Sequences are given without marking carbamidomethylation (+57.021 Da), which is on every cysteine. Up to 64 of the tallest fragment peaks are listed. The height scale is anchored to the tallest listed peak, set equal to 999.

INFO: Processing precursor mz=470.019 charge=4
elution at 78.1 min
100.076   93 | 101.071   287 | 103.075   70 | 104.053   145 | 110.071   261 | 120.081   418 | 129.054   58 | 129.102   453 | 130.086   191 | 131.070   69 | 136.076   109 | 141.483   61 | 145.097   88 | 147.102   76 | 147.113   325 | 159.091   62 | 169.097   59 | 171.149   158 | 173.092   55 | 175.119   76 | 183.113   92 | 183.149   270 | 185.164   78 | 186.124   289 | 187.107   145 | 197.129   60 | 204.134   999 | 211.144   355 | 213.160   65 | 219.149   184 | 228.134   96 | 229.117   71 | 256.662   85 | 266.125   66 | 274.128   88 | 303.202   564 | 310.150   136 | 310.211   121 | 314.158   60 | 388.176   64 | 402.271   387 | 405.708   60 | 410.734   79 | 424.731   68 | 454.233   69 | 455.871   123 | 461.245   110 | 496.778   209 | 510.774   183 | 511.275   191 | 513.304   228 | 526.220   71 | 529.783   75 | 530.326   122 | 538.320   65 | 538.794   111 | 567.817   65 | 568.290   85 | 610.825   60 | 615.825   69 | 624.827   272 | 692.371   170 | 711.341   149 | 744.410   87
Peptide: ATHTDGKPLVLDVQVVGK - very strong, 99%
PTMs: none | Calculated monoisotopic mass: 1876.0418 Da | Bond coverage: 13 of 17 | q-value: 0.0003 | From protein: TmcB/TmcC TPR repeats domain-containing protein (CHLRE_01g003950v5, A0A2K3E4X2) | Precursor neutral mass: 1876.047 Da | Order not shown by the fragments: A1-T2, T4-D5, G6-K7, P8-L9
Fragment assignments:
ion	m/z
y1	147.113
y2	204.134
y3	303.202
y4	402.271
y5	530.326
y7	744.410
b2	173.092
b3	310.150
b5	526.220
b7	711.341
b9²⁺	461.245
b10²⁺	510.774
b12²⁺	624.827
y1-H2O	129.102
y1-NH3	130.086
y2-H2O	186.124
y2-NH3	187.107
y5-NH3	513.304
b12-H2O²⁺	615.825
a2	145.097
int(PL-CO)	183.149
int(LV-CO)	185.164
int(PL)	211.144
int(LV)	213.160
int(VQ)	228.134
int(LD)	229.117
int(PLV)	310.211
int(PLVLD)	538.320
immonium Q	101.071
immonium H	110.071
b10²⁺ M+1	511.275

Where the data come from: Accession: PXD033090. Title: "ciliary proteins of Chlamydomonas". The sample material stems from Chlamydomonas reinhardtii. The protease used was trypsin. Instrument: Q Exactive HF (fragmentation by HCD).